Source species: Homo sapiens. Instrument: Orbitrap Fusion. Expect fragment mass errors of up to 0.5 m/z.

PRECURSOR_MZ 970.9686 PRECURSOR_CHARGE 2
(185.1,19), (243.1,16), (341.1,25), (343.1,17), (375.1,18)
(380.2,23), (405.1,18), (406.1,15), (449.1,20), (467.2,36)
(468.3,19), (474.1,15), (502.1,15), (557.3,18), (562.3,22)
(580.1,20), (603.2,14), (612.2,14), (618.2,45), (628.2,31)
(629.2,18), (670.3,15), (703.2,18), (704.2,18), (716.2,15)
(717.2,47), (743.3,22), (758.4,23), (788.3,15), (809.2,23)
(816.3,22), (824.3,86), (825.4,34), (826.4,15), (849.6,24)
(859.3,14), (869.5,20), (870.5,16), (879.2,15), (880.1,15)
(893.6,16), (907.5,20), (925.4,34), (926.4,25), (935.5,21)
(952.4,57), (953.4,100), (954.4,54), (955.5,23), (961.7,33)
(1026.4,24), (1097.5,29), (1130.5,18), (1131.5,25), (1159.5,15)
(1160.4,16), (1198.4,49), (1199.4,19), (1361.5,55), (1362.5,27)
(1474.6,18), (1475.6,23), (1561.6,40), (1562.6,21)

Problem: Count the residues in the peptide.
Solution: 18 residues.

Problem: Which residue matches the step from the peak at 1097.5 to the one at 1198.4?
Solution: The distance between the peaks is 100.9, which fits the residue mass of threonine (T), 101.0.

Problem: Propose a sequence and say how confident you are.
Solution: NQHSLYTATTPPSSSPSR(+10)
Estimated confidence: high, 99%

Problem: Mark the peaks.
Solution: y8 824.3; y13 1361.5; y12 1198.4; y15 1561.6; b4 467.2; y8 iso1 825.4; y9 925.4; prec-H2O++ 961.7; y11 1097.5; y13 iso1 1362.5; y9 iso1 926.4; y10 1026.4; b3 380.2; b6 743.3; a7 816.3; b5-H2O 562.3; y15 iso1 1562.6; b4-H2O 449.1; b5 580.1; y1 185.1; y12 iso1 1199.4; y14 1474.6; b2 243.1; y6-H2O 612.2

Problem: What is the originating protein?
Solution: TGF-beta-activated kinase 1 and MAP3K7-binding protein 3 (TAB3, Q8N5C8), residues 395 to 412.

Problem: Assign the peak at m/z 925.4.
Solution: m/z 925.4 is labelled y9, which refers to the last 9 residues (TPPSSSPSR), charge 1+.

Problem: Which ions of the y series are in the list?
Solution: y1, y8, y9, y10, y11, y12, y13, y14 and y15.